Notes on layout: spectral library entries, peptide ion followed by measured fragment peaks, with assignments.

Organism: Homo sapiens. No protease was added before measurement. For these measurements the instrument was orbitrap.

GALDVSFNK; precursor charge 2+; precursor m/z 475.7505
110.071, 13% / 119.049, 3% / 120.081, 28% [imm F] /
129.066, 4% [b(2)] / 129.102, 19% [y(1)-H2O] / 132.102, 3% /
136.076, 100% / 143.118, 4% / 147.113, 3% [y(1)] /
157.134, 4% / 165.055, 19% / 166.086, 14% /
173.129, 5% / 182.081, 18% / 187.108, 4% /
201.124, 4% / 203.081, 4% / 226.119, 7% /
227.028, 3% / 229.119, 4% / 239.114, 3% /
244.130, 3% [y(2)-NH3] / 261.156, 8% [y(2)] / 263.140, 5% /
267.109, 10% / 284.124, 3% / 324.130, 3% /
345.145, 4% / 426.200, 4% / 431.188, 4% /
464.226, 6% / 466.777, 4% / 492.220, 20% /
495.257, 7% [y(4)] / 577.310, 14% / 594.325, 5% [y(5)] /
600.273, 26% / 605.306, 17% / 709.352, 9% [y(6)] /
713.361, 4%
Conf.: almost certain, 99%

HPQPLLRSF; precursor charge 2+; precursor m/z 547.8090
110.071, 76% [imm H] / 115.087, 13% / 120.081, 34% [imm F] /
129.102, 31% / 133.086, 42% / 136.076, 65% /
165.055, 6% / 166.086, 9% [y(1)] / 177.112, 7% /
182.081, 8% / 183.149, 7% [internal-PL-CO] / 184.074, 5% /
198.124, 7% [internal-PQ-CO] / 203.081, 5% / 211.144, 5% [internal-PL] /
217.109, 5% [b(2)-H2O] / 226.119, 19% [internal-PQ] / 235.119, 32% [b(2)] /
235.144, 15% / 240.135, 5% / 345.167, 27% [b(3)-H2O] /
378.165, 7% / 409.220, 6% [y(3)] / 421.748, 8% /
456.758, 6% [b(8)-NH3 2+] / 465.269, 6% [b(8) 2+] / 522.304, 5% [y(4)] /
530.291, 6% / 585.372, 12% / 635.389, 5% [y(5)] /
715.416, 7% [y(6)-NH3] / 732.440, 100% [y(6)] / 802.346, 4% /
810.484, 5% / 832.470, 11% / 843.475, 10% [y(7)-NH3] /
860.498, 16% [y(7)] / 957.551, 73% [y(8)] / 957.627, 5% /
1076.598, 11%
Conf.: almost certain, 99%

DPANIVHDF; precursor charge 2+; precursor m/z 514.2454
110.071, 62% [imm H] / 111.044, 6% / 120.081, 100% [imm F] /
125.071, 6% / 129.102, 19% / 133.086, 18% /
136.076, 38% / 141.102, 16% [internal-PA-CO] / 166.086, 58% [y(1)] /
169.097, 9% [internal-PA] / 169.134, 6% / 185.092, 47% [a(2)] /
197.129, 8% / 200.139, 7% [internal-NI-CO] / 203.081, 7% /
207.113, 11% / 209.140, 6% [internal-VH-CO] / 213.087, 24% [b(2)] /
219.149, 7% / 223.108, 11% / 227.034, 9% /
228.135, 10% [internal-NI] / 237.135, 16% [internal-VH] / 249.088, 6% /
253.093, 26% [internal-HD] / 253.118, 14% / 266.114, 8% [b(3)-H2O] /
283.140, 7% [internal-PAN] / 284.124, 8% [b(3)] / 299.171, 11% [internal-ANI] /
337.187, 12% / 352.162, 10% [internal-VHD] / 355.197, 9% /
374.193, 6% [b(7) 2+] / 389.181, 8% / 418.172, 51% [y(3)] /
517.239, 13% [y(4)] / 669.383, 8% / 776.440, 9% /
815.405, 9% [y(7)]
Conf.: almost certain, 99%